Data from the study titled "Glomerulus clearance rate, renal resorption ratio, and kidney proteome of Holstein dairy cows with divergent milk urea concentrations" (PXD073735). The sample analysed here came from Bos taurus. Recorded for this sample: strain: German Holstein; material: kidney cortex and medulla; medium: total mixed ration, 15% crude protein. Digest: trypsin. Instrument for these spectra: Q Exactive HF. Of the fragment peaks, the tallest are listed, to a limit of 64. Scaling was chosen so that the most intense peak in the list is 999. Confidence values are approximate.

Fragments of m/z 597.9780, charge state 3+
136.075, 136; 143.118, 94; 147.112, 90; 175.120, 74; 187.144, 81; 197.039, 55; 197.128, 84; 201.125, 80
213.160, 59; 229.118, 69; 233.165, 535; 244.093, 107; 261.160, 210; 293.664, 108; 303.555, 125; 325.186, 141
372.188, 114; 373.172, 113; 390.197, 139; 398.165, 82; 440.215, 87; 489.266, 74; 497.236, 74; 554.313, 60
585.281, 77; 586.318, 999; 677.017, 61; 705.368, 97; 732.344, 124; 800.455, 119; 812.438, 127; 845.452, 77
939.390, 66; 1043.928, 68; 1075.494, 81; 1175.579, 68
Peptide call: LFLDQDLM(ox)TLPVQDK, confident
PTMs: oxidation on M8; Monoisotopic mass: 1790.9124 Da; Explained intensity: 72%; Taxon: Bos taurus; Residues whose order the peaks leave open: L1-F2, L3-D4, T9-L10, P11-V12, Q13-D14
Interpreted peaks:
136.075, 136 = ?; 143.118, 94 = ?; 147.112, 90 = y1; 175.120, 74 = ?; 187.144, 81 = ?; 197.039, 55 = ?; 197.128, 84 = int. PV; 201.125, 80 = int. LD-CO
213.160, 59 = ?; 229.118, 69 = int. LD; 233.165, 535 = a2; 244.093, 107 = int. DQ; 261.160, 210 = b2; 293.664, 108 = y5++; 303.555, 125 = ?; 325.186, 141 = int. PVQ
372.188, 114 = y3-H2O; 373.172, 113 = y3-NH3; 390.197, 139 = y3; 398.165, 82 = ?; 440.215, 87 = int. PVQD; 489.266, 74 = b4; 497.236, 74 = ?; 554.313, 60 = ?
585.281, 77 = ?; 586.318, 999 = y5; 677.017, 61 = ?; 705.368, 97 = ?; 732.344, 124 = b6; 800.455, 119 = y7; 812.438, 127 = ?; 845.452, 77 = b7
939.390, 66 = ?; 1043.928, 68 = ?; 1075.494, 81 = b9-H2O; 1175.579, 68 = y10